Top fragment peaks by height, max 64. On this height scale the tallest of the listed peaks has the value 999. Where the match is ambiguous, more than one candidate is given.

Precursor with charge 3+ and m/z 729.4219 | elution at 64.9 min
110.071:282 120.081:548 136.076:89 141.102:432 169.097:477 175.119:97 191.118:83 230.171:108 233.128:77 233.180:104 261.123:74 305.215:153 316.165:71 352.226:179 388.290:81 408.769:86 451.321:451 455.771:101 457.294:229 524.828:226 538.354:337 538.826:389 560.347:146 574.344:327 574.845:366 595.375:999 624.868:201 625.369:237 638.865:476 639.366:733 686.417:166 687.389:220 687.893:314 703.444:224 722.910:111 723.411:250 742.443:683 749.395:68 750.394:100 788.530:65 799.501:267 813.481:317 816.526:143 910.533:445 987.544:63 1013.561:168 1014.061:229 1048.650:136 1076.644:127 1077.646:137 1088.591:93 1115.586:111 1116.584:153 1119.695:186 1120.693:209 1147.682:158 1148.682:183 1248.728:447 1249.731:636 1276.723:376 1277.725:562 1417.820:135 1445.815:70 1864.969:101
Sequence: [+304.2071]-RIELPYAEPAFGSK[+304.2071]
Assignment confidence: 0.99
Close rivals: -
Chemical formula: C89[13C]14H162N20[15N]4O27
Calculated monoisotopic mass: 2185.2392 Da
Precursor error: +2.1 ppm
Explained intensity: 79%
Cleavages seen: 11 of 13
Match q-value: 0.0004
Source protein: Putative pre-mRNA-splicing factor ATP-dependent RNA helicase DHX32 (DHX32, Q7L7V1)
Species: Homo sapiens
Observed mass: 2185.244 Da
Order taken from the database: R1-E3
Explained peaks:
595.38,y3
639.37,b8²⁺ 13C
742.44,y4
1249.73,a8 13C
1277.73,b8 13C
120.08,imm(F)
169.10,internal-PA
638.87,b8²⁺
451.32,y1
1248.73,a8
910.53,y6
141.10,internal-PA-CO
538.83,b6²⁺
1276.72,b8
574.85,b7²⁺ 13C
538.35,y2
574.34,b7²⁺
813.48,y5
687.89,b9²⁺ 13C
799.50,b4-NH3
723.41,p-H2O³⁺
457.29,b5²⁺
703.44,b3
687.39,b9²⁺
1148.68,b7 13C
352.23,b3²⁺
686.42,b3-NH3
1147.68,b7
305.22,intact tag
816.53,b4
1077.65,b6 13C
1048.65,a6
1076.64,b6
722.91,b10²⁺
455.77,y6²⁺
136.08,imm(Y)
408.77,b4²⁺
233.13,internal-PY-CO
261.12,internal-PY
316.17,internal-PAF
788.53,a4

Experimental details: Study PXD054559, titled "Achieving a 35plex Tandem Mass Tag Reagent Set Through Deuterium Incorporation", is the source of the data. The biological source of the sample is Homo sapiens. Sample details: material: cells. Digested with trypsin. The peptide ions were fragmented by HCD.